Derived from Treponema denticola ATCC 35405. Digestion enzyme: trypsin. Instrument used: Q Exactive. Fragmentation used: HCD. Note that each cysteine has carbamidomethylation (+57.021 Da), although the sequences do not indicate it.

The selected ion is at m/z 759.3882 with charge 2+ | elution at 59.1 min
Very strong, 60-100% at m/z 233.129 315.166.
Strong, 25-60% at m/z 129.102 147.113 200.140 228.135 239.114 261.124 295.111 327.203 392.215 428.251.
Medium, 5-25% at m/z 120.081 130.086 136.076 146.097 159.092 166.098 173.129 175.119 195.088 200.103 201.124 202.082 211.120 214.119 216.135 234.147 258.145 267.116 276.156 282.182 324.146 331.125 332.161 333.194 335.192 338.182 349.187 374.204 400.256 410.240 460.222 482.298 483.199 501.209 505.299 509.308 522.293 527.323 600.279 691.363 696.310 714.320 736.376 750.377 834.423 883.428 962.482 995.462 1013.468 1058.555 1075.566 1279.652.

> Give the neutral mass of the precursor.
By the relation M = (m/z − 1.00728) × 2, M is 1516.762 Da.

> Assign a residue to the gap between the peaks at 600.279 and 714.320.
Gap: 114.041 | Match: asparagine (N) | Residue mass: 114.043

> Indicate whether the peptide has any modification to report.
No, there is none to report.

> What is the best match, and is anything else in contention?
1) HTFDVNLGEIGTSK, almost certain, 99%

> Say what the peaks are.
239.114: b2, 129.102: y1-H2O, 147.113: y1, 327.203: VNL internal, 392.215: y4, 505.299: y5, 234.147: y2, 130.086: y1-NH3, 120.081: imm F, 691.363: y7, 211.120: a2, 501.209: b4, 374.204: y4-H2O, 335.192: y3, 714.320: b6, 1013.468: b9, 995.462: b9-H2O, 483.199: b4-H2O, 1279.652: y12, 696.310: b6-H2O, 600.279: b5, 216.135: y2-H2O, 750.377: p-H2O 2+

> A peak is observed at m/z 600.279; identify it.
It is b5 at m/z 600.279: the first 5 residues (HTFDV), charge 1+.